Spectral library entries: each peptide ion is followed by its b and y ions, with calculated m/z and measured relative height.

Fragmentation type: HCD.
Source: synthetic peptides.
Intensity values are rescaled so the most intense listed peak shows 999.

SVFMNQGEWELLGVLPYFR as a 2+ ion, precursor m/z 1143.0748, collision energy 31
582.303	999 [y4]
851.477	721 [y7]
695.388	675 [y5]
964.561	336 [y8]
1077.646	313 [y9]
334.176	273 [b3]
1392.767	272 [y11]
1206.688	217 [y10]
175.119	183 [y1]
1578.832	169 [y13]
187.108	116 [b2]
794.456	98 [y6]
322.187	40 [y2]
465.217	25 [b4]

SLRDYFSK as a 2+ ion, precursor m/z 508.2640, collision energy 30
147.113	999 [y1]
782.383	738 [b6]
234.145	719 [y2]
869.415	625 [b7]
472.251	501 [b4]
201.123	335 [b2]
635.315	319 [b5]
544.277	219 [y4]
381.213	168 [y3]

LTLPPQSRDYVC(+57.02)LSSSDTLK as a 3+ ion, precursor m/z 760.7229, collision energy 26
976.973	999 [y17++]
928.446	331 [y16++]
1033.515	166 [y18++]
215.139	161 [b2]
737.368	105 [y7]
1084.039	94 [y19++]
1010.482	76 [y9]
650.336	65 [y6]
147.113	57 [y1]
850.452	36 [y8]
715.858	32 [b12++]
815.891	31 [y14++]
361.245	31 [y3]
586.309	28 [b10++]
505.745	27 [y9++]
260.197	23 [y2]

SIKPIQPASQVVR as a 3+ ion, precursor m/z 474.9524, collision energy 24
756.436	999 [y7]
378.722	585 [y7++]
588.346	554 [y5]
667.414	361 [b6]
334.211	280 [b6++]
539.355	219 [b5]
201.123	153 [b2]
611.867	135 [y11++]
382.737	127 [b7++]
668.409	126 [y12++]
659.383	115 [y6]
501.314	87 [y4]
373.256	78 [y3]
274.187	42 [y2]
175.119	40 [y1]
418.255	38 [b8++]
294.677	21 [y5++]
835.504	18 [b8]
329.218	16 [b3]
547.819	15 [y10++]
270.181	15 [b5++]
461.771	11 [b9++]
251.161	8 [y4++]

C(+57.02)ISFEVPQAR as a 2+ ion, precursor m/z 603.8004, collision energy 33
933.479	999 [y8]
471.267	329 [y4]
570.336	216 [y5]
699.378	197 [y6]
846.447	194 [y7]
274.122	162 [b2]
361.154	87 [b3]
175.119	41 [y1]
1046.563	25 [y9]
637.265	11 [b5]
374.215	5 [y3]

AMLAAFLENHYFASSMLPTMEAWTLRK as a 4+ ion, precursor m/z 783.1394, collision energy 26
203.085	999 [b2]
938.796	900 [y24+++]
915.117	828 [y23+++]
976.491	786 [y25+++]
316.169	635 [b3]
616.826	569 [y10++]
891.438	537 [y22+++]
1232.646	331 [y10]
842.415	302 [y21+++]
387.206	284 [b4]
861.439	170 [y15++]
804.721	156 [y20+++]
458.243	144 [b5]
673.368	132 [y11++]
825.921	117 [y14++]
903.505	77 [y7]
605.312	71 [b6]
934.974	71 [y16++]
703.425	60 [y5]
147.113	51 [y1]
738.889	50 [y12++]
517.346	36 [y4]
1016.505	35 [y17++]
723.692	34 [y18+++]
1206.577	32 [y20++]
1034.545	30 [y8]
1135.593	29 [y9]
303.214	21 [y2]
416.298	19 [y3]

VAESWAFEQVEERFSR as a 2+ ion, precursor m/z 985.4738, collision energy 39
171.113	999 [b2]
175.119	569 [y1]
409.219	382 [y3]
300.155	378 [b3]
835.900	254 [y13++]
387.187	231 [b4]
525.770	167 [y8++]
792.384	165 [y12++]
694.363	157 [y5]
262.151	136 [y2]
699.344	125 [y11++]
565.320	118 [y4]
590.291	105 [y9++]
1326.644	104 [y10]
644.304	97 [b6]
1179.575	97 [y9]
935.940	91 [y15++]
1050.533	89 [y8]
1397.681	87 [y11]
573.267	74 [b5]
922.474	74 [y7]
663.826	73 [y10++]
823.406	66 [y6]
900.421	48 [y14++]

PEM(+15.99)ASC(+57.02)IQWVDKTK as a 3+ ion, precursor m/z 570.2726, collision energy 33
776.430	999 [y6]
227.103	905 [b2]
147.113	865 [y1]
590.351	632 [y5]
692.238	577 [b6]
491.282	506 [y4]
445.175	387 [b4]
904.489	333 [y7]
532.207	323 [b5]
668.340	244 [y11++]
376.255	228 [y3]
933.380	209 [b8]
374.138	200 [b3]

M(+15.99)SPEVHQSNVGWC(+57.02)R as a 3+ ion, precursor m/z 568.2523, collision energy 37
578.250	999 [y4]
878.394	848 [y7]
1006.452	650 [y8]
572.259	342 [y9++]
677.319	304 [y5]
1143.511	284 [y9]
235.075	232 [b2]
175.119	226 [y1]
791.362	221 [y6]
521.229	215 [y3]
335.150	213 [y2]
734.841	180 [y12++]
1242.580	85 [y10]
621.793	60 [y10++]
560.238	59 [b5]
563.253	26 [b10++]
1371.622	24 [y11]